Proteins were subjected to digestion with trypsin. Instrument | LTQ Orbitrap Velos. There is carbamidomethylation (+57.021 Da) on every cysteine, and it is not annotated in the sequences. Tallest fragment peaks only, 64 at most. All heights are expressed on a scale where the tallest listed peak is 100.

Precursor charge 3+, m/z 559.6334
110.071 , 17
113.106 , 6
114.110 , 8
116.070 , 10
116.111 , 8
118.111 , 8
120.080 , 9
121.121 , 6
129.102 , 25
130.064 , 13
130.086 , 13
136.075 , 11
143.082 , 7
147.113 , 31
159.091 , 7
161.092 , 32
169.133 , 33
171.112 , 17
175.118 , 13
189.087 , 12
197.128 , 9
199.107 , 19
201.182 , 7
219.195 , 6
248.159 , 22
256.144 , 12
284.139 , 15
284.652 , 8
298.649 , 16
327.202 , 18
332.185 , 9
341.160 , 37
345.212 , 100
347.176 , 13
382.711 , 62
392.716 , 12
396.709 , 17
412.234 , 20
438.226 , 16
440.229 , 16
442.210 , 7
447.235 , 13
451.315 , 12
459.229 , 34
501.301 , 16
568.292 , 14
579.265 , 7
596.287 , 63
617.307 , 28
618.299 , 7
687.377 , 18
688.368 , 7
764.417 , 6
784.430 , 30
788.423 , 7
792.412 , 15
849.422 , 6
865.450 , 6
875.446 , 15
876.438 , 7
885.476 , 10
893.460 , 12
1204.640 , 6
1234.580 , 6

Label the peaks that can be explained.
immonium H at 110.071, y2-NH3^2+ at 116.070, y1-H2O at 129.102, y1-NH3 at 130.086, y1 at 147.113, immonium W at 159.091, a2 at 161.092, int(PV-CO) at 169.133, int(TP-CO) at 171.112, b2 at 189.087, int(PV) at 197.128, int(TP) at 199.107, y2 at 248.159, int(PW-CO) at 256.144, int(PW) at 284.139, b6^2+ at 298.649, y3-H2O at 327.202, int(PWG) at 341.160, y3 at 345.212, b7^2+ at 347.176, y7^2+ at 392.716, b8^2+ at 396.709, b9-H2O^2+ at 438.226, int(PWGV) at 440.229, b5-NH3 at 442.210, b9^2+ at 447.235, b5 at 459.229, y5 at 501.301, a6 at 568.292, b6-NH3 at 579.265, b6 at 596.287, b12^2+ at 617.307, y6 at 687.377, a8 at 764.417, y7 at 784.430, y15^2+ at 788.423, b8 at 792.412, b9-H2O at 875.446, b9-NH3 at 876.438, y8 at 885.476, b9 at 893.460

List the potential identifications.
TSGGRHPVTPWGVPTK
Estimated probability: 99%
Next best: none